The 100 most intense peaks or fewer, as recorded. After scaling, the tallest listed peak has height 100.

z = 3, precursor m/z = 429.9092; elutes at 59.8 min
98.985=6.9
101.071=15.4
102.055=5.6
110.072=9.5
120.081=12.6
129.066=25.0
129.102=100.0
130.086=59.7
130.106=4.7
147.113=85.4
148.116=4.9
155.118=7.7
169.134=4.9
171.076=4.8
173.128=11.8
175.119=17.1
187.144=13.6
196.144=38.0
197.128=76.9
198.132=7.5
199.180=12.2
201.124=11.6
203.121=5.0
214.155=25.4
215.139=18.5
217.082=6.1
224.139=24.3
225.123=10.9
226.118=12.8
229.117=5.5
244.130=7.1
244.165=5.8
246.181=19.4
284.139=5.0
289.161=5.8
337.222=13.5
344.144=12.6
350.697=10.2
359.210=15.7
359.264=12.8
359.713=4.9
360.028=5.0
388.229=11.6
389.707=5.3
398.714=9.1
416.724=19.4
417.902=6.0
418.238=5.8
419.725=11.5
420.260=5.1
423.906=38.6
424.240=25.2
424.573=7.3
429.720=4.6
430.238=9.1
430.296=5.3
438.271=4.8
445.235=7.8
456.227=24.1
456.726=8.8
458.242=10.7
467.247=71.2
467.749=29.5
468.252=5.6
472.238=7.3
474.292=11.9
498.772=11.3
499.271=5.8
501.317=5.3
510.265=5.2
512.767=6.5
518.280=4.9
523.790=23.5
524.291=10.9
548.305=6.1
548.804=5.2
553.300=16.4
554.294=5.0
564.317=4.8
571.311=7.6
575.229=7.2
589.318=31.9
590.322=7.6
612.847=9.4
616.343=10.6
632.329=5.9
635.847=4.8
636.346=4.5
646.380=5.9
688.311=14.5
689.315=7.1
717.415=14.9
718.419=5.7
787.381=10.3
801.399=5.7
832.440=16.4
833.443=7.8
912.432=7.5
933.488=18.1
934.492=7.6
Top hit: QIITDKDDLVK
How sure: 0.99
Molecular formula: C56H98N14O20; Calculated monoisotopic mass: 1286.7082 Da; Mass error: -1.9 ppm; Share of listed intensity explained: 72%; Bonds covered: 9 of 10; Protein match: Vacuolar protein sorting-associated protein 37A (VPS37A, Q8NEZ2)
Peaks accounted for: 129.102 -> y1-H2O, 147.113 -> y1, 197.128 -> internal IT-H2O, 467.247 -> y8^2, 130.086 -> y1-NH3, 423.906 -> p-H2O^3, 589.318 -> y5, 467.749 -> y8^2 M+1, 214.155 -> a2, 424.240 -> p-H2O^3 M+1, 224.139 -> b2-H2O, 456.227 -> b8-H2O^2, 523.790 -> y9^2, 416.724 -> y7^2, 246.181 -> y2, 215.139 -> internal IT, 933.488 -> y8, 553.300 -> b5-H2O, 832.440 -> y7, 359.210 -> y6^2, 101.071 -> a1, 717.415 -> y6, 187.144 -> internal IT-CO, 337.222 -> b3-H2O, 359.264 -> y3, 344.144 -> internal DDL, 474.292 -> y4, 201.124 -> internal DL-CO, 524.291 -> y9^2 M+1, 225.123 -> b2-NH3, 458.242 -> y8-H2O^2, 350.697 -> y6-NH3^2, 398.714 -> b7-H2O^2, 456.726 -> b8-H2O^2 M+1, 833.443 -> y7 M+1, 571.311 -> b5, 590.322 -> y5 M+1, 934.492 -> y8 M+1, 198.132 -> internal IT-H2O M+1, 912.432 -> b8-NH3, 472.238 -> internal KDDL, 424.573 -> p-H2O^3 M+2, 244.130 -> internal DK, 512.767 -> b9-H2O^2, 217.082 -> internal TD, 718.419 -> y6 M+1, 468.252 -> y8^2 M+2, 229.117 -> internal DL, 148.116 -> y1 M+1, 359.713 -> y6^2 M+1, 438.271 -> b4-H2O, 130.106 -> y1-H2O M+1

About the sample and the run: The study's record names Homo sapiens and Mus musculus. Digestion protease: trypsin. Spectra were acquired on Q Exactive.